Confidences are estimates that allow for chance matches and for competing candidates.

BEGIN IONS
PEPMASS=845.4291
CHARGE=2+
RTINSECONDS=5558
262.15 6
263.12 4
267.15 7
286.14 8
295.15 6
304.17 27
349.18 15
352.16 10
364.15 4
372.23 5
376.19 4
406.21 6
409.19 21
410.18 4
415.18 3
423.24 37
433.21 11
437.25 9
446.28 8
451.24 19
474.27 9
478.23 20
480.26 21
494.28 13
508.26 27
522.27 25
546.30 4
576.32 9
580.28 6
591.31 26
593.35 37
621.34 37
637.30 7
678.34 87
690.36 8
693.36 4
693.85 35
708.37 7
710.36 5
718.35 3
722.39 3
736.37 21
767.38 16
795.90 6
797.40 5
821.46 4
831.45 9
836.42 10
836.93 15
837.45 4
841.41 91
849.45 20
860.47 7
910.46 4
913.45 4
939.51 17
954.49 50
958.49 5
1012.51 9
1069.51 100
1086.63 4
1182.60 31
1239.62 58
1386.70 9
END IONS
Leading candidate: VGFFGIDLYSLQ[Deamidated]SSR - highly likely
Molecular formula: C78H116N18O24 | Calculated mass: 1688.8410 Da | Precursor error: +1.6 ppm | Intensity explained: 83% | Bond coverage: 13 of 14 | Stretches of unproven order: S14-R15
Assignments: 262.15 -> y2 | 267.15 -> FF-CO internal | 286.14 -> GID internal | 295.15 -> FF internal | 304.17 -> b3 | 349.18 -> y3 | 352.16 -> GFF internal | 409.19 -> GFFG internal | 423.24 -> a4 | 433.21 -> FGID internal | 451.24 -> b4 | 478.23 -> y4 | 480.26 -> a5 | 508.26 -> b5 | 591.31 -> y5 | 593.35 -> a6 | 621.34 -> b6 | 678.34 -> y6 | 693.85 -> y12^2 | 708.37 -> a7 | 718.35 -> b7-H2O | 736.37 -> b7 | 767.38 -> y13^2 | 795.90 -> y14^2 | 821.46 -> a8 | 831.45 -> b8-H2O | 836.42 -> prec-H2O^2 | 836.93 -> prec-H2O^2+i | 841.41 -> y7 | 849.45 -> b8 | 954.49 -> y8 | 1012.51 -> b9 | 1069.51 -> y9 | 1182.60 -> y10 | 1239.62 -> y11 | 1386.70 -> y12

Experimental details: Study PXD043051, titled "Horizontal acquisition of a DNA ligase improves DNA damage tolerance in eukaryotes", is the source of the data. Source species: Adineta vaga. Sample details: material: whole animal soluble protein extract. Proteins were digested with trypsin. Instrument: timsTOF Pro.